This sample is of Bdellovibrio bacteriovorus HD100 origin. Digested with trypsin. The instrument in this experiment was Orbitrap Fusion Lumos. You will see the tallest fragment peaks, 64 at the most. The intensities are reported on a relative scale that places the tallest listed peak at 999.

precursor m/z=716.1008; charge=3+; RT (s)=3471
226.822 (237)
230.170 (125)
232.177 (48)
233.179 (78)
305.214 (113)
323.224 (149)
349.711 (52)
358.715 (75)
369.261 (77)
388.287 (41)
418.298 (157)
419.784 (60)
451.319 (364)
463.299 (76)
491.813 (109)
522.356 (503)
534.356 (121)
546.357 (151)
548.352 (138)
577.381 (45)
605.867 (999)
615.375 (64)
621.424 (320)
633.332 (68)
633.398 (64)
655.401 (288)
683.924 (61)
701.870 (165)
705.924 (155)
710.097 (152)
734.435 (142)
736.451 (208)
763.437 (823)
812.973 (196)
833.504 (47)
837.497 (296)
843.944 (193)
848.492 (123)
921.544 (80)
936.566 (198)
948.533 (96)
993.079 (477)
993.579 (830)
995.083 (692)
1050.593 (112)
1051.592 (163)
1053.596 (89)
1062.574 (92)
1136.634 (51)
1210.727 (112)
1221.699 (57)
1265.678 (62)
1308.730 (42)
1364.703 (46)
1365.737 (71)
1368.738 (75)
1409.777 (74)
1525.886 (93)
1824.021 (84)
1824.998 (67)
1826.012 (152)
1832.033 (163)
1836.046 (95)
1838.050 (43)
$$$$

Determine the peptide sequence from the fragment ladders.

In neutral form, the 3+ precursor at m/z 716.1008 has a mass of 2145.281 Da.

Series: y; read from: C-terminus; start: water plus a proton (19.018):
y1 451.319: +432.301 = K(+304.21)
y2 522.356: +71.037 = A
y3 621.424: +99.068 = V
y4 736.451: +115.027 = D
y5 837.497: +101.046 = T
y6 936.566: +99.069 = V
y7 1051.592: +115.026 = D
y9 1221.699: +170.107 = a gap that may be A + V, or G + L/I (this step gives no order)
y10 1308.730: +87.031 = S
y11 1409.777: +101.047 = T
Subtract the last y ion from the whole peptide (MH+): 736.51 = K(+304.21) with the terminal +304.21

These steps get as far as (tmtpro)-K(tmtpro)TS<170.107>DVTDVAK(tmtpro), leaving the gaps open.

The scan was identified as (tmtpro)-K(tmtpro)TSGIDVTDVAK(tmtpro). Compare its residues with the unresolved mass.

170.107 Da is GI, whose residues add up to 170.106.
The peptide's calculated mass is 2145.283 Da.

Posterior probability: 0.99
Marked peaks:
tag ion	305.21
b1^2	369.26
b2^2	419.78
y1	451.32
b3^2	463.30
b4^2	491.81
y2	522.36
b5^2	548.35
b6^2	605.87
y3	621.42
b7^2	655.40
b8^2	705.92
precursor-18^3	710.10
y4	736.45
b9^2	763.44
b10^2	812.97
y5	837.50
b11^2	848.49
y6	936.57
y7	1051.59
b6	1210.73
y9	1221.70
y10	1308.73
y11	1409.78